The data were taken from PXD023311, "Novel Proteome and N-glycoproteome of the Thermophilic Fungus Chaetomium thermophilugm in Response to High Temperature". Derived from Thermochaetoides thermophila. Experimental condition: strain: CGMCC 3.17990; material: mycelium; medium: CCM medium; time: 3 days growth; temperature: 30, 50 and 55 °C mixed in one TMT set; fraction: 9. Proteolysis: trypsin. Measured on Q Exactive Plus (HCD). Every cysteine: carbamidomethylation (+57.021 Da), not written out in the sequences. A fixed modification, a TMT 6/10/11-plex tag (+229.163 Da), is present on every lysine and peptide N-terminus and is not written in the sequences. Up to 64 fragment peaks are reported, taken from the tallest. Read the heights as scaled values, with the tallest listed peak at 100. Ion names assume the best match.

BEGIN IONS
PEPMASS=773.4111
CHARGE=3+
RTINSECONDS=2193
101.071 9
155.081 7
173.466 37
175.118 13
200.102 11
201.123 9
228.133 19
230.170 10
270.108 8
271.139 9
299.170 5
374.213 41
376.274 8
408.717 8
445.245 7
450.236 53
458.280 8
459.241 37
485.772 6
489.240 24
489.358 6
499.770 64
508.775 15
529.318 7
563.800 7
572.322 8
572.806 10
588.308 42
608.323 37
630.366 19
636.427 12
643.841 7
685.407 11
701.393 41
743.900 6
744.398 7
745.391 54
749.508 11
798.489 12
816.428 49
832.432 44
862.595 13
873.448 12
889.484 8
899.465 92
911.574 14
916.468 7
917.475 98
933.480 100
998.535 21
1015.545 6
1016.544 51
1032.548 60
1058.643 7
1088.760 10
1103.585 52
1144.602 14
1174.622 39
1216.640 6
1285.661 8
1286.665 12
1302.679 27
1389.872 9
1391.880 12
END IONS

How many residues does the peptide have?
20 amino acid residues.

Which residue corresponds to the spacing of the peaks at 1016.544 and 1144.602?
The observed gap, 128.058, agrees with the residue mass of glutamine (Q), 128.059.

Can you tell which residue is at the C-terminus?
It is arginine (R).

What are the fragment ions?
y1 175.12
y3 374.21
y4 489.24
y5 588.31
y6 701.39
y7 832.43
y8 933.48
y9 1032.55
y10 1103.59
y11 1174.62
y12 1302.68
b2 458.28
b3 529.32
b4 630.37
b5 745.39
b6 816.43
b7 917.48
b8 1016.54
b9 1144.60
b11 1286.67
y12-NH3 1285.66
b7-H2O 899.47
b8-H2O 998.54
a7 889.48
QA internal 200.10
TV internal 201.12
VQ internal 228.13
QAA internal 271.14
VQA internal 299.17
VTML internal 445.25
immonium Q 101.07
tag ion 230.17

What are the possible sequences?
{"LDATDATVQAAVTMLVDQAR": 0.99}
Likely co-fragmented peptide: NDLILLFLK (2+), giving y1 376.27, b2 459.24, y2 489.36, b3 572.32, y3 636.43, b4 685.41, y4 749.51, b5 798.49, y5 862.60, b6 911.57, b7 1058.64, y7 1088.76